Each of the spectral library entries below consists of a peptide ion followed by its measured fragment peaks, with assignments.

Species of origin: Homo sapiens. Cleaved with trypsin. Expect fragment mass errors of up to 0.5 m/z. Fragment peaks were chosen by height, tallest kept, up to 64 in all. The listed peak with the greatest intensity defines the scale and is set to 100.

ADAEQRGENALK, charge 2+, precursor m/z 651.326
129.11 55 y1-H2O
130.09 43
147.07 78 y1
159.10 9 a2
175.13 12
187.06 19 b2
235.03 16
242.17 8 y2-H2O
252.13 19
258.07 14 b3
260.19 42 y2
288.27 55
289.22 12
331.22 13 y3
359.05 8 a4
393.14 8
445.24 15 y4
458.19 27 y8++
458.81 9
477.01 9
486.29 48 b9++
499.25 8
507.74 19
513.05 8
521.68 38 b10++
522.20 14
522.70 9
536.06 11
556.03 8
558.21 100 y10++
558.80 69
594.58 11
595.17 8
615.85 13 y11++
631.26 8 y6
633.65 8
634.18 14
641.64 8
642.14 25
642.70 54 prec-H2O++
643.23 24
643.66 8
671.23 13 b6
785.23 12
787.46 8 y7
856.35 12
857.31 24 b8
858.30 9 b8 isotope
915.42 12 y8
920.43 11
969.41 8
971.35 25 b9
972.34 14 b9 isotope
1014.34 36
1015.43 15
1042.35 79 b10
1043.33 45 b10 isotope
1044.44 17 y9
1049.41 15
1127.45 28 a11
1128.42 16
1155.47 58 b11
1156.48 37 b11 isotope
1173.41 8
Match confidence: 99%